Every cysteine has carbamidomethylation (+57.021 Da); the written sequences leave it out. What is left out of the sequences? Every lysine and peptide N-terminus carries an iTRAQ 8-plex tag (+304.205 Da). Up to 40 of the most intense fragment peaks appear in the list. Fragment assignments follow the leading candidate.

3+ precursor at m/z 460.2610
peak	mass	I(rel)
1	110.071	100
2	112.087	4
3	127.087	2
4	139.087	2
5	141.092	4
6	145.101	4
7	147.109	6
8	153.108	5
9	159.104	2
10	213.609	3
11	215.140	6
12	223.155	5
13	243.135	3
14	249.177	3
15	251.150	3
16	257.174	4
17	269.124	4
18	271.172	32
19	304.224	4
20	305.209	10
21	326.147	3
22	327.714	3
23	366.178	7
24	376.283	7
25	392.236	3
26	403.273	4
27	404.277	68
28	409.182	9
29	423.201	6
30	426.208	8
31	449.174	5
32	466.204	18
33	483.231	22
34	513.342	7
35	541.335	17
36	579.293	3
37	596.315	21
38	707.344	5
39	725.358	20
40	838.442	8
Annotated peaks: 426.208 = y4, 213.609 = y4++, 483.231 = y5 +G, 596.315 = y6 +I, 725.358 = y7 +E, 838.442 = y8 +I, 404.277 = b1 +V, 541.335 = b2 +H, 271.172 = b2++, 327.714 = b3++ +I, 392.236 = b4++ +E, 409.182 = y4-NH3, 466.204 = y5-NH3, 579.293 = y6-NH3, 707.344 = y7-H2O, 376.283 = a1, 513.342 = a2, 215.140 = internal-IE-CO, 223.155 = internal-HI-CO, 243.135 = internal-IE, 251.150 = internal-HI, 110.071 = H immonium, 112.087 = R-NH3 immonium, 305.209 = tag ion
Suggested sequence: VHIEIGPD[-18.0106]GR, fairly confident, 85%
Formula: C54[13C]7H99N18[15N]O17; Calculated monoisotopic mass: 1377.7672 Da; Mass error: -4.3 ppm; Bond coverage: 6 of 9; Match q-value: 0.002; Order not fixed by the main ion series: P7-R10

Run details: Sample origin: Capra hircus. Sample details: strain: Anhui white goat; material: ovary; itraq mix: prepubertal and pubertal ovaries. Proteolysis: trypsin. MS used: Q Exactive HF.